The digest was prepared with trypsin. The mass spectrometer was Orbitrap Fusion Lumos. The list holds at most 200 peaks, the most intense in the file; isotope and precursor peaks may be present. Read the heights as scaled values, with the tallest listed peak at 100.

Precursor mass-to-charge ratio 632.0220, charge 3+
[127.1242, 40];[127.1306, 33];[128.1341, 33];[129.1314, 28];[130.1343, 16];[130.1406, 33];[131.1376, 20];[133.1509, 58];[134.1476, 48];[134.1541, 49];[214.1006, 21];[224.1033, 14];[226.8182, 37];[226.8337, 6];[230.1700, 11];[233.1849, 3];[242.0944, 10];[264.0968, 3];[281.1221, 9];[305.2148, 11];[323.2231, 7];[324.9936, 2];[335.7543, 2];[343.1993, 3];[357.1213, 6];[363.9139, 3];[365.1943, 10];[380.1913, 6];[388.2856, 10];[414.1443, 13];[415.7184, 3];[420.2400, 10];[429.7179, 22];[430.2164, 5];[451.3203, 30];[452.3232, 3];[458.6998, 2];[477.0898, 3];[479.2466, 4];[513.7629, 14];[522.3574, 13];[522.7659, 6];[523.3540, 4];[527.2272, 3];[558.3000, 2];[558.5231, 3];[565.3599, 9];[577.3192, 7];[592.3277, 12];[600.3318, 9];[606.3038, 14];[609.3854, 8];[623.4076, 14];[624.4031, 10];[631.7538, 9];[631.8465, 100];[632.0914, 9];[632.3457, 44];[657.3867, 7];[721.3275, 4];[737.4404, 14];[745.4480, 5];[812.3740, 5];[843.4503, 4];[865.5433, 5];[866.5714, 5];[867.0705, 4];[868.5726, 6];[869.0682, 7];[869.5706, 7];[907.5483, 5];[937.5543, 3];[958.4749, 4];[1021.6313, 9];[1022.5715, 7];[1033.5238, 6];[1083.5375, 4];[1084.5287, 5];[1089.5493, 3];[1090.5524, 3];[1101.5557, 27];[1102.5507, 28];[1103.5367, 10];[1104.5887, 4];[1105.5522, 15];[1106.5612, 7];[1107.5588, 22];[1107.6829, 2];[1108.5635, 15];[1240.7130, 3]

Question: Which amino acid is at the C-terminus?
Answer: K (lysine).

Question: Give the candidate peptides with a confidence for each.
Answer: {"[TMTpro]-SAEHEVSLQSAK[TMTpro]": 0.99}

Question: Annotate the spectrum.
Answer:
ion	m/z
reporter	127.1242
reporter	127.1306
reporter	128.1341
reporter	129.1314
reporter	130.1343
reporter	130.1406
reporter	131.1376
reporter	133.1509
reporter	134.1476
reporter	134.1541
tag ion	305.2148
b4++	365.1943
b5++	429.7179
b5++ isotope	430.2164
y1+	451.3203
y1+ isotope	452.3232
b6++	479.2466
b7-H2O++	513.7629
y2+	522.3574
b7++	522.7659
b3+	592.3277
y3+	609.3854
y4+	737.4404
y6+	937.5543

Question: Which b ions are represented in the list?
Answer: b3, b4, b5, b6 and b7.

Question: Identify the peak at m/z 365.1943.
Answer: The identity of the m/z 365.1943 peak is b4++: the first 4 residues (SAEH), charge 2+.

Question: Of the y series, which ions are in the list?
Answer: y1, y2, y3, y4 and y6.